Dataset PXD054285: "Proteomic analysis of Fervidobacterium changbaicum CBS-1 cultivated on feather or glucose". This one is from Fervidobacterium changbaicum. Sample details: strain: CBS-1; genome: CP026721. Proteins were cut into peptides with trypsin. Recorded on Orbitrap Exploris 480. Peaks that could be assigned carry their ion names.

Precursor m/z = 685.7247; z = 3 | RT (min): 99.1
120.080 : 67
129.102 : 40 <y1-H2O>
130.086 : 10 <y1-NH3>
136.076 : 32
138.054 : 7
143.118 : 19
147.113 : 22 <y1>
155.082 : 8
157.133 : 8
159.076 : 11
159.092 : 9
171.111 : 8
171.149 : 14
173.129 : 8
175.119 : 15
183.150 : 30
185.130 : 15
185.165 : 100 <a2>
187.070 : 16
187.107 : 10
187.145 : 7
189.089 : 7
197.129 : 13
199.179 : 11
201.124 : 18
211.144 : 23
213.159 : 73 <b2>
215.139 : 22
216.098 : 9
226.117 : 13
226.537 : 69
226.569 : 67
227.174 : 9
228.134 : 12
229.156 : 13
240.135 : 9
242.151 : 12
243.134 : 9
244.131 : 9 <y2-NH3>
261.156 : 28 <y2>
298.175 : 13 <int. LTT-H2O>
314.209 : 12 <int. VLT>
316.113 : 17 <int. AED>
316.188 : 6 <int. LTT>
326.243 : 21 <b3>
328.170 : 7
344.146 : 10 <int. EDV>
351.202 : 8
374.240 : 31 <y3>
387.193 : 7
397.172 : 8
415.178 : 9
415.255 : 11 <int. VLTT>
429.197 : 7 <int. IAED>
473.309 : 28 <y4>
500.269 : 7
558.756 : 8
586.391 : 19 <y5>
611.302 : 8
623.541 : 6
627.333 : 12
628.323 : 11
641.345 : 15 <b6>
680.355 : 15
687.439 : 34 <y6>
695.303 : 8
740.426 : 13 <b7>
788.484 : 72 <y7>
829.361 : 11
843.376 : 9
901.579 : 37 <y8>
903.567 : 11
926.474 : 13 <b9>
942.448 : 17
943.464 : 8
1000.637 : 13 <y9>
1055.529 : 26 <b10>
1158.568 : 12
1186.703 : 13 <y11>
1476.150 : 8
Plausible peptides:
1) VIIAEDVEGEVLTTLVLNK (near certain, 99%)
Formula: C92H159N21O31
Calculated monoisotopic mass: 2054.1511 Da
Mass error: +0.6 ppm
Cleavages seen: 15 of 18
Protein match: Chaperonin GroEL (groL, A0ABX5QTC8)
Residues: 246-264
Organism: Fervidobacterium changbaicum
Measured neutral mass: 2054.152 Da
Residues whose order the peaks leave open: V1-I2, A4-D6